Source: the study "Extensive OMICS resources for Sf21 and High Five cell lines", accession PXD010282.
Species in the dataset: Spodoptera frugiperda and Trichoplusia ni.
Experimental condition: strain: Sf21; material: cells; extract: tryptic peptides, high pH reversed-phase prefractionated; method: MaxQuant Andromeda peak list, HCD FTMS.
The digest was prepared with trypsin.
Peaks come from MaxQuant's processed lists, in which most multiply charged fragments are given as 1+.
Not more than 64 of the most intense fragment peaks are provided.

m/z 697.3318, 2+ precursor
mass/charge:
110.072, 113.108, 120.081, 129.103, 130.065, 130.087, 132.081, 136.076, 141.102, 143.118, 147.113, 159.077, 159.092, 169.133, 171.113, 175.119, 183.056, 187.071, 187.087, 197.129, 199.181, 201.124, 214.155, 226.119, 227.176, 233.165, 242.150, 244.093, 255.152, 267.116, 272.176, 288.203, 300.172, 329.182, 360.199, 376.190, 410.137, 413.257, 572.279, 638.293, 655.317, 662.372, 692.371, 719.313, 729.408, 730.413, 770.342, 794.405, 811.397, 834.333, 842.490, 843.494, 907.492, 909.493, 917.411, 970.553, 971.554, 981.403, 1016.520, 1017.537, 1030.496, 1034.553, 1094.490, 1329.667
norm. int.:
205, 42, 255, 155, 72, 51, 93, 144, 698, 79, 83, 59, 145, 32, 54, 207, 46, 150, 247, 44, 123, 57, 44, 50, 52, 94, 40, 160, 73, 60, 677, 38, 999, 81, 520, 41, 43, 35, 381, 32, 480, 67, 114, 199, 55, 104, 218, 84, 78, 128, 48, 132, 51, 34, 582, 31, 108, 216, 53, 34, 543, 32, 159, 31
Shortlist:
1. LWIFDM[+15.9949]PDGGAR: 99%
Formula: C63H92N16O18S; Mass error: -0.4 ppm; Bonds covered: 7 of 11; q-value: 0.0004; Observed mass: 1392.649 Da; Order not fixed by the main ion series: L1-W2, P7-D8, G9-A11
Ion assignments: 300.172 b2, 272.176 a2, 917.411 y9-CH4SO, 1030.496 y10-CH4SO, 360.199 y4, 655.317 y7-CH4SO, 572.279 y6, 120.081 imm F, 770.342 y8-CH4SO, 981.403 y9, 175.119 y1, 719.313 y7, 1094.490 y10, 159.092 imm W, 834.333 y8, 410.137 int(FDM[+15.9949]), 413.257 b3